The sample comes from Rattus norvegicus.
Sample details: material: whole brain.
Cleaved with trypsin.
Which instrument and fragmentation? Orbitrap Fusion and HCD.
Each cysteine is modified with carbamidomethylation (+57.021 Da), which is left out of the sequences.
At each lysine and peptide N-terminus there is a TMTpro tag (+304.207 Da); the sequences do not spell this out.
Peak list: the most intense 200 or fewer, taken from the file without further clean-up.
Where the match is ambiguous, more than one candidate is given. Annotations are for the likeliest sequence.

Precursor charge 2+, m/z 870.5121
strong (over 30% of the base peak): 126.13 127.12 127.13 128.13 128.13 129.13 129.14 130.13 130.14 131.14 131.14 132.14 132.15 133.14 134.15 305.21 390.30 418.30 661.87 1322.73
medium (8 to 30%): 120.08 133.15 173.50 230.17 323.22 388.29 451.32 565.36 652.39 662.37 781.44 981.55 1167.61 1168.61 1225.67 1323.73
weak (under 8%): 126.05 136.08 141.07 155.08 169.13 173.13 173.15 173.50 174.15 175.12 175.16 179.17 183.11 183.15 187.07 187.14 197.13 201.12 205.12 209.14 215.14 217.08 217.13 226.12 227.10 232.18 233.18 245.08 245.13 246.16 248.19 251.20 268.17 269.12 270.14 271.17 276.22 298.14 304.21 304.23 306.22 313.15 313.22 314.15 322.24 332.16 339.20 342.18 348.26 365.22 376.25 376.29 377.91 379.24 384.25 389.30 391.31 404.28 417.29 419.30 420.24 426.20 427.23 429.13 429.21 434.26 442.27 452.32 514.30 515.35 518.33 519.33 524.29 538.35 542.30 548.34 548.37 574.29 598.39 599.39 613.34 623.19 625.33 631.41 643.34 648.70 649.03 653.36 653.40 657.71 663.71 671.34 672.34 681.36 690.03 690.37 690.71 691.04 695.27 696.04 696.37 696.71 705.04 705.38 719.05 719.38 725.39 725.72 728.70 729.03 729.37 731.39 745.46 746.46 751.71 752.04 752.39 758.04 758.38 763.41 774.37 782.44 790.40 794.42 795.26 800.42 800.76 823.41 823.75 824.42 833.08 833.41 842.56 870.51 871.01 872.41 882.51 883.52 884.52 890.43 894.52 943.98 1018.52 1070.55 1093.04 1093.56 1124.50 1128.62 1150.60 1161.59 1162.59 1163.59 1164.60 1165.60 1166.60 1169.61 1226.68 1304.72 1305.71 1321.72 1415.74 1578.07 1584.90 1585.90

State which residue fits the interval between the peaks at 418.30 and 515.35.
The spacing of 97.05 matches proline (P), whose residue mass is 97.05.

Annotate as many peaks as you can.
120.08 is immonium F, 126.13 is tag reporter, 127.12 is tag reporter, 127.13 is tag reporter, 128.13 is tag reporter, 128.13 is tag reporter, 129.13 is tag reporter, 129.14 is tag reporter, 130.13 is tag reporter, 130.14 is tag reporter, 131.14 is tag reporter, 131.14 is tag reporter, 132.14 is tag reporter, 132.15 is tag reporter, 133.14 is tag reporter, 133.15 is tag reporter, 134.15 is tag reporter, 173.13 is internal SL-CO, 183.11 is internal SL-H2O, 201.12 is internal SL, 217.08 is internal ES, 217.13 is internal PF-CO, 245.13 is internal PF, 305.21 is cleaved tag, 306.22 is cleaved tag iso1, 314.15 is internal PFS-H2O, 332.16 is internal PFS, 342.18 is internal PPF, 390.30 is a1, 391.31 is a1 iso1, 418.30 is b1, 419.30 is b1 iso1, 429.21 is internal PPFS, 451.32 is y1, 452.32 is y1 iso1, 515.35 is b2, 542.30 is internal PPFSL, 548.34 is y2-NH3, 565.36 is y2, 574.29 is internal PFSLE, 613.34 is y8 2+, 652.39 is y3, 653.36 is y9-NH3 2+, 653.40 is y3 iso1, 661.87 is y9 2+, 662.37 is y9 2+ iso1, 671.34 is internal PPFSLE, 672.34 is internal PPFSLE iso1, 781.44 is y4, 782.44 is y4 iso1, 870.51 is prec 2+, 871.01 is prec 2+ iso1, 894.52 is y5, 981.55 is y6, 1128.62 is y7, 1225.67 is y8, 1226.68 is y8 iso1, 1304.72 is y9-H2O, 1322.73 is y9, 1323.73 is y9 iso1

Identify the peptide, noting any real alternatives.
1. IPPFSLESNK [99%]